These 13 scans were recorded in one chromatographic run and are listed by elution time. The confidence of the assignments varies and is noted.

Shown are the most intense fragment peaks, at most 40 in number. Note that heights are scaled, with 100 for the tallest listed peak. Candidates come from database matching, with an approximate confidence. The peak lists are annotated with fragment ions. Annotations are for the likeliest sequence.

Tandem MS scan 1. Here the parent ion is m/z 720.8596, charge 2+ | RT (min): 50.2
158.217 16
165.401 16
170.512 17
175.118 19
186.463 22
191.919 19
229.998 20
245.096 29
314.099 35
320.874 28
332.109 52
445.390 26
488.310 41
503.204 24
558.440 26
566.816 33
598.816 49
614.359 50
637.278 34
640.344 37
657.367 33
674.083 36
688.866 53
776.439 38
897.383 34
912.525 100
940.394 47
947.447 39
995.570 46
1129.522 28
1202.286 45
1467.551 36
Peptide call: none found
Neutral mass: 1439.705 Da

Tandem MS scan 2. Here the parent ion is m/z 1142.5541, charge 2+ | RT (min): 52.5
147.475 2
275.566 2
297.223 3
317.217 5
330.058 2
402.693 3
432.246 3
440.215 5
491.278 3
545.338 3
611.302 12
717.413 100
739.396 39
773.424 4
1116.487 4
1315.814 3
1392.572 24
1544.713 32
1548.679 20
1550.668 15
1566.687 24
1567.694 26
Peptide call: unknown
Neutral mass: 2283.094 Da

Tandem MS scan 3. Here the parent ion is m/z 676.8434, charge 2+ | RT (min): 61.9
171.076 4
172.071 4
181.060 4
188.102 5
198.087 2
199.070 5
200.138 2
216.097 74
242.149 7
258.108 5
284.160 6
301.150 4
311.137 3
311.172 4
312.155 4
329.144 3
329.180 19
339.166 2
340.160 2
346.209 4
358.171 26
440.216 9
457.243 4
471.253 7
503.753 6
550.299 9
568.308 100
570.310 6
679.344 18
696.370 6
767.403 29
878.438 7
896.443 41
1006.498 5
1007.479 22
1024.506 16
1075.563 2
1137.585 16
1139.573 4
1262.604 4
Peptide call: none found
Neutral mass: 1351.672 Da

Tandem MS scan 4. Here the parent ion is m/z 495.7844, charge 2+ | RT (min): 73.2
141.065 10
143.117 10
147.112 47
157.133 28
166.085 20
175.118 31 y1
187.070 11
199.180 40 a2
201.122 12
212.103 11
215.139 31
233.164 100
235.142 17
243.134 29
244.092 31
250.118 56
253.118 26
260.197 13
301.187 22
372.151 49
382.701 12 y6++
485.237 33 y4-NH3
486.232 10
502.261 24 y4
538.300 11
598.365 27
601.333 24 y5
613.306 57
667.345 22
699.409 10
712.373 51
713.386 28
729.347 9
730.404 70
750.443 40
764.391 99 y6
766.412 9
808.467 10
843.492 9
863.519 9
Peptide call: LIYVTPER
Match probability: 75%
Close rivals: anything else, 25%
Neutral mass: 989.554 Da

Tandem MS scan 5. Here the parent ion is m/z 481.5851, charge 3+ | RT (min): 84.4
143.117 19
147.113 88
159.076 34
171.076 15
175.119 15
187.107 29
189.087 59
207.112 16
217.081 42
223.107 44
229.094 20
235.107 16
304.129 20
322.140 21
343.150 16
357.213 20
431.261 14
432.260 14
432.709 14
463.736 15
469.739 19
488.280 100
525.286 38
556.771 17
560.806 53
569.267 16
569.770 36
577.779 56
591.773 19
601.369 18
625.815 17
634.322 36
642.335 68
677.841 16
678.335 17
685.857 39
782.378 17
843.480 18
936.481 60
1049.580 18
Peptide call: no reliable match
Neutral mass: 1441.733 Da

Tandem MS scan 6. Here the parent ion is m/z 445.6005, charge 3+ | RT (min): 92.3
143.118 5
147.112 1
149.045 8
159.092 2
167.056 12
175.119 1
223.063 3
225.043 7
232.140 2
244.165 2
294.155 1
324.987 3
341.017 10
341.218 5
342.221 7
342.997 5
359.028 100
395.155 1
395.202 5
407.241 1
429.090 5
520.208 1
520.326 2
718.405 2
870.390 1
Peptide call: unknown
Neutral mass: 1333.780 Da

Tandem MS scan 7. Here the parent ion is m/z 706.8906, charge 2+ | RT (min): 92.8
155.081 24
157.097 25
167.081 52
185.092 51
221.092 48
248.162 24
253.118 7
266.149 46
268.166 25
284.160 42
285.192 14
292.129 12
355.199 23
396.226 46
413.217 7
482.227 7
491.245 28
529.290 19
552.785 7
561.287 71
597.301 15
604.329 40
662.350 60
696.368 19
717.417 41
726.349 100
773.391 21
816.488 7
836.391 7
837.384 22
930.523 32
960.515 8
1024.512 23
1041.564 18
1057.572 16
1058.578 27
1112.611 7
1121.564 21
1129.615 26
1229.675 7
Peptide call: not identified
Neutral mass: 1411.767 Da
Seems to contain ions of: YGAPGLQPFSM[+15.9949]TK, 2+, precursor 706.85. Ions: b2 221.092 | y2 248.162 | b3 292.129 | y4 482.227 | y6 726.349 | y9 1024.512 | y10 1121.564

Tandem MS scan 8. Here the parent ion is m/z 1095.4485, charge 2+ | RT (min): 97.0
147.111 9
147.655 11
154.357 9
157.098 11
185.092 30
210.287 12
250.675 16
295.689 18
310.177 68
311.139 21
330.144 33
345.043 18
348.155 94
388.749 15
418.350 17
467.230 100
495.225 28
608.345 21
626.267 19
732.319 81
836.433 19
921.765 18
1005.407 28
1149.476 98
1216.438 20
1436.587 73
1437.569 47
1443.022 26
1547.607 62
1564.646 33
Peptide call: not identified
Neutral mass: 2188.882 Da

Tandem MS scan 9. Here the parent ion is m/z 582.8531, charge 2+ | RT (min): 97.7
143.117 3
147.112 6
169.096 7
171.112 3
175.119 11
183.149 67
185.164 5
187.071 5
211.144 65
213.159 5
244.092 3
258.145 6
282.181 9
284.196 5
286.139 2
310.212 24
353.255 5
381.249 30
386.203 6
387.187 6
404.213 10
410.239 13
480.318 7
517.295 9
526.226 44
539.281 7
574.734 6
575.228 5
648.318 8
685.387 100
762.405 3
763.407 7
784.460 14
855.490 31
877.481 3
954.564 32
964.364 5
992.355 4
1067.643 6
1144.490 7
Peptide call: no confident match
Neutral mass: 1163.692 Da

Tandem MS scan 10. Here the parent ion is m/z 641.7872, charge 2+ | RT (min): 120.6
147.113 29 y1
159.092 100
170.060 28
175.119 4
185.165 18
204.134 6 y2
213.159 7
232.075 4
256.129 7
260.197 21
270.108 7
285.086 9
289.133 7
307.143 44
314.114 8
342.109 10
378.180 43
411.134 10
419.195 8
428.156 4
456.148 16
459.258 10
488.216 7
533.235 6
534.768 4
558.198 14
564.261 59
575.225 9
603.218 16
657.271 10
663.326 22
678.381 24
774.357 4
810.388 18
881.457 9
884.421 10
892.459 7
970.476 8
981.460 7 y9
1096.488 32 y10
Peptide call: ADDMVVVDM[+15.9949]SGK
Match probability: 25%
Close rivals: ADDM[+15.9949]VVVDMSGK, 15%; anything else, 60%
Too few site-determining ions to place the modification firmly.
Neutral mass: 1281.560 Da

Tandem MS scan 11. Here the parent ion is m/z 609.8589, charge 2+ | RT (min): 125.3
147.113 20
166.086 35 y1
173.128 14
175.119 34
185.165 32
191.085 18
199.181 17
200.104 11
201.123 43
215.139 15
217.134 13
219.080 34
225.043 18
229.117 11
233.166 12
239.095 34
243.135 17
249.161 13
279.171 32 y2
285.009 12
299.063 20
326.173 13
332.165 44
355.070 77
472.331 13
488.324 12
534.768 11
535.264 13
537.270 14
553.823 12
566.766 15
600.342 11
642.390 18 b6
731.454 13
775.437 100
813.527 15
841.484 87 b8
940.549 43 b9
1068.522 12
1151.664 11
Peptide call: SKLELAAQVLF
Match probability: 70%
Close rivals: anything else, 30%
Neutral mass: 1217.703 Da

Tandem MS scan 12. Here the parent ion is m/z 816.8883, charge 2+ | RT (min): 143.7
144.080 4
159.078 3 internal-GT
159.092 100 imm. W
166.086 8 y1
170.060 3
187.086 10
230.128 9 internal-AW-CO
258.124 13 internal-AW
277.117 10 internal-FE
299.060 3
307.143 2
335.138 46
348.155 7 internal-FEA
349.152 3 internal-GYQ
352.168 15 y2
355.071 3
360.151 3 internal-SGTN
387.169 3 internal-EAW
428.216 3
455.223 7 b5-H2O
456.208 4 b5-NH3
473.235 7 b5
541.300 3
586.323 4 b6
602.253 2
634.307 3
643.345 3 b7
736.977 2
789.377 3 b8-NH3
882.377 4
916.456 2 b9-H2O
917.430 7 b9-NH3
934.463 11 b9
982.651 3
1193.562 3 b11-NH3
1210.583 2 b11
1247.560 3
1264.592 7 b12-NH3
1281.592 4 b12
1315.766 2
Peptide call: LSGTNLGYQFEAWF
Match probability: 98%
Mods: none; Elemental formula: C78H105N17O22; Calculated monoisotopic mass: 1631.7620 Da; Mass error: +0.0 ppm; Protein match: Maltoporin (B9G79_12595, A0A1Z3NA43); Neutral mass: 1631.762 Da

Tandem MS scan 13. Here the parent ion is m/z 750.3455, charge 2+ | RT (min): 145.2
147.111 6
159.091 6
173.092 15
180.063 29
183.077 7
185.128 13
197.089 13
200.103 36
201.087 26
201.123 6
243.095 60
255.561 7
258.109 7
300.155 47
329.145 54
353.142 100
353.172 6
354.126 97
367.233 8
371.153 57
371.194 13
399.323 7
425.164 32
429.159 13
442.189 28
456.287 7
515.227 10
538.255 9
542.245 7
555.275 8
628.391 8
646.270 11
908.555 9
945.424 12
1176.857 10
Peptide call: not identified
Neutral mass: 1498.676 Da

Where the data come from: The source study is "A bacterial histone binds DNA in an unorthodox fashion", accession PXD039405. Conditions of this sample: organism: Bdellovibrio bacteriovorus; material: cells; extract: whole cell extract; method: Q Exactive, HCD, 120 min gradient. Proteins were digested with trypsin. Fragmentation was done with HCD.